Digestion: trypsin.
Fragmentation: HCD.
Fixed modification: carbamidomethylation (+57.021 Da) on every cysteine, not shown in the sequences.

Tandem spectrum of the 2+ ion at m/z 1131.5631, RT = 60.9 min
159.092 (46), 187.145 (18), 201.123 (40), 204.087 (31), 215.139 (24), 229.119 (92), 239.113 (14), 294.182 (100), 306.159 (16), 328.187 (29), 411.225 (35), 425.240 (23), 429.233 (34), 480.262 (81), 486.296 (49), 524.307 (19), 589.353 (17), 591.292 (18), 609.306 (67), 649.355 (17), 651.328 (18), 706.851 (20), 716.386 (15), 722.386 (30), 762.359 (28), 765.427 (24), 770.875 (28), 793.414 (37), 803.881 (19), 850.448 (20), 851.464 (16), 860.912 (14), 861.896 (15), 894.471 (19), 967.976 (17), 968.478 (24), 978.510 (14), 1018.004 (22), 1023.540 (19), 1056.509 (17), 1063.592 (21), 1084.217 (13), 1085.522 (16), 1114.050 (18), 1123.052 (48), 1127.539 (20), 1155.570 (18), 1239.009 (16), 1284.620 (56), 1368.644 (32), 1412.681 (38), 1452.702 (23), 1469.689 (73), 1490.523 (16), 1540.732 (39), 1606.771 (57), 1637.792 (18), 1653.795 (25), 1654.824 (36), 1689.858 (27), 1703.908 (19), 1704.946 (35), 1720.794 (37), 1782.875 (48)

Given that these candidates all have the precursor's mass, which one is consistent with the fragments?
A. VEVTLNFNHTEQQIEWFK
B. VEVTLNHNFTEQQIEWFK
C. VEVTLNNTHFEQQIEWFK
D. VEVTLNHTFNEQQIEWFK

D
Matched b and y ions: 22 for A, 24 for B, 22 for C and 26 for D.

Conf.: near certain, 99%
Matched peaks: 294.182 = y2 +FK; 480.262 = y3 +W; 609.306 = y4 +E; 722.386 = y5 +I; 850.448 = y6 +Q; 978.510 = y7 +Q; 1368.644 = y10 +FNE; 1469.689 = y11 +T; 1606.771 = y12 +H; 803.881 = y12(2+); 1720.794 = y13 +N; 860.912 = y13(2+); 967.976 = y15(2+) +TL; 229.119 = b2 +VE; 328.187 = b3 +V; 429.233 = b4 +T; 793.414 = b7 +LNH; 894.471 = b8 +T; 1155.570 = b10 +FN; 1284.620 = b11 +E; 1412.681 = b12 +Q; 706.851 = b12(2+); 1540.732 = b13 +Q; 770.875 = b13(2+); 1653.795 = b14 +I; 1782.875 = b15 +E; 591.292 = y4-H2O; 1452.702 = y11-NH3; 411.225 = b4-H2O; 524.307 = b5-H2O; 1023.540 = b9-H2O; 762.359 = b13-NH3(2+); 201.123 = a2; 765.427 = a7; 1123.052 = precursor-NH3(2+); 187.145 = internal TL-CO; 215.139 = internal TL; 239.113 = internal HT; 159.092 = Imm-W; 968.478 = y15(2+) isotope